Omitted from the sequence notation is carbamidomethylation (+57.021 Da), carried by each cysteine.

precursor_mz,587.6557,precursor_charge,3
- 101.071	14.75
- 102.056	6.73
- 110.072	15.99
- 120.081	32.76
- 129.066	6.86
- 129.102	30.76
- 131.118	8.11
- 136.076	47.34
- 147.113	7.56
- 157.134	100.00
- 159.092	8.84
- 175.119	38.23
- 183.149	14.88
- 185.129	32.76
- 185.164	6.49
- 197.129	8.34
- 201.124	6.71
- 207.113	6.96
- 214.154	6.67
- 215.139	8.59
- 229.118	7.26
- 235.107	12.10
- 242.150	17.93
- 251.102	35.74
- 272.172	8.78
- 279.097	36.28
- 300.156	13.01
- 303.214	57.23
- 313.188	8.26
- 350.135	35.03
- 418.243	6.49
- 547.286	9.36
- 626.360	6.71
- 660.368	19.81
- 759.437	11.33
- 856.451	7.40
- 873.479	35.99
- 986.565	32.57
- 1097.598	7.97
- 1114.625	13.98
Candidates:
#1 ALDYALQINVIEDKR [0.99]
Modifications: none | Elemental formula: C78H129N21O25 | Mass error: -0.9 ppm | Intensity explained: 79% | Bonds covered: 11 of 14 | Source protein: Arf-GAP with coiled-coil, ANK repeat and PH domain-containing protein 1 (ACAP1, Q15027) | Location: 170-184 | Measured neutral mass: 1759.945 Da | Residues the ladder does not order: A1-L2, Y4-L6
Peaks accounted for: 175.119 (y(1)) | 303.214 (y(2)) | 418.243 (y(3)) | 547.286 (y(4)) | 660.368 (y(5)) | 759.437 (y(6)) | 873.479 (y(7)) | 986.565 (y(8)) | 1114.625 (y(9)) | 185.129 (b(2)) | 300.156 (b(3)) | 856.451 (y(7)-NH3) | 1097.598 (y(9)-NH3) | 157.134 (a(2)) | 201.124 (int LD-CO) | 207.113 (int YA-CO) | 214.154 (int LQ-CO) | 229.118 (int LD) | 235.107 (int YA) | 242.150 (int LQ) | 251.102 (int DY-CO) | 279.097 (int DY) | 313.188 (int ALQ) | 350.135 (int DYA) | 101.071 (immonium Q) | 102.056 (immonium E) | 136.076 (immonium Y)

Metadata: The sample material stems from Homo sapiens. The proteins had been digested by trypsin. Spectra were acquired by HCD fragmentation.